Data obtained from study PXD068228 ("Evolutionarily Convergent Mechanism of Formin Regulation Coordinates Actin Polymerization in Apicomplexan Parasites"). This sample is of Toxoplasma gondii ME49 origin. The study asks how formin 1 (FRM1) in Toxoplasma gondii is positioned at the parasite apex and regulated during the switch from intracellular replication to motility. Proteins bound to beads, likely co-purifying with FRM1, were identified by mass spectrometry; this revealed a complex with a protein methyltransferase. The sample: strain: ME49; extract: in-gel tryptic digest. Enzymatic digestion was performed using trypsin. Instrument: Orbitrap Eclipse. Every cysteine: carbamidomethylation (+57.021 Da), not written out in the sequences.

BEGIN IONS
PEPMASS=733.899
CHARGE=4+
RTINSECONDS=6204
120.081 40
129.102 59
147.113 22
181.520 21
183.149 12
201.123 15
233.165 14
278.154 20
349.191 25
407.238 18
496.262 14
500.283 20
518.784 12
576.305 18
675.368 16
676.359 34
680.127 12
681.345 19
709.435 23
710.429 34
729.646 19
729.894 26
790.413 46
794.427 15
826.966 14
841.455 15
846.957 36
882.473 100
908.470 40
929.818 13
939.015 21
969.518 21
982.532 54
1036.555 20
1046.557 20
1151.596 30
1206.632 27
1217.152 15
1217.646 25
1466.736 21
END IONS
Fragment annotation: 120.081 (b2-H2O(2+)) | 129.102 (y1-H2O) | 147.113 (y1) | 201.123 (int SI) | 278.154 (y2) | 349.191 (y3) | 496.262 (y4) | 500.283 (b4) | 518.784 (y9(2+)) | 576.305 (y10(2+)) | 676.359 (y12(2+)) | 681.345 (y6) | 710.429 (b6) | 729.646 (prec-NH3(4+)) | 729.894 (prec-NH3(4+)+i) | 790.413 (y14(2+)) | 794.427 (y7) | 841.455 (b7) | 846.957 (y15(2+)) | 882.473 (y16(2+)) | 908.470 (y8) | 939.015 (y17(2+)) | 969.518 (b8) | 982.532 (y18(2+)) | 1036.555 (y9) | 1046.557 (y19(2+)) | 1151.596 (y10) | 1217.152 (y22(2+)) | 1217.646 (y22(2+)+i) | 1466.736 (y13)
Best hit: KQDKPIMQSIALLDSLDKNINAFAMK
Posterior probability: 99%
Formula: C129H218N34O39S2; Calculated mass: 2931.5562 Da; Intensity explained: 84%; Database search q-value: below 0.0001; Source protein: Nucleolar protein 56 (TGME49_247470, A0A125YGZ7); Observed mass: 2931.567 Da; Residues whose order the peaks leave open: K1-K4, P5-I6, S15-L16, N21-A22